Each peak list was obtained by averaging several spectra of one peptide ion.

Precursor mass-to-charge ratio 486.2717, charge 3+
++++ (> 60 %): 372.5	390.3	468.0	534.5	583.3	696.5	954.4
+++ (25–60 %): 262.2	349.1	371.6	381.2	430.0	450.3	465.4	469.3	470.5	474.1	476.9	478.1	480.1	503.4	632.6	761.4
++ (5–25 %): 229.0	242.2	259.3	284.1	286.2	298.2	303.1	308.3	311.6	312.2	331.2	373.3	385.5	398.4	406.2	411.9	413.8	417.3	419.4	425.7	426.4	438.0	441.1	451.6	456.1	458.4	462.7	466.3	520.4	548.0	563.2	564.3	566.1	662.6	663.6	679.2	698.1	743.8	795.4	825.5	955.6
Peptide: IQLDLLEELQSR [0.99]
Explained intensity: 34%; Order taken from the database: I1-Q2, L3-L5, S11-R12
Annotated peaks: 242.2 = b2, 262.2 = y2, 349.1 = b6++, 381.2 = y6++, 390.3 = y3, 438.0 = y7++, 503.4 = y4, 534.5 = b9++, 583.3 = b5, 696.5 = b6, 761.4 = y6, 825.5 = b7

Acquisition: The material is from Schizosaccharomyces pombe. Fragmentation method: CID. Fragments were measured at unit resolution, so match them within 0.5 m/z.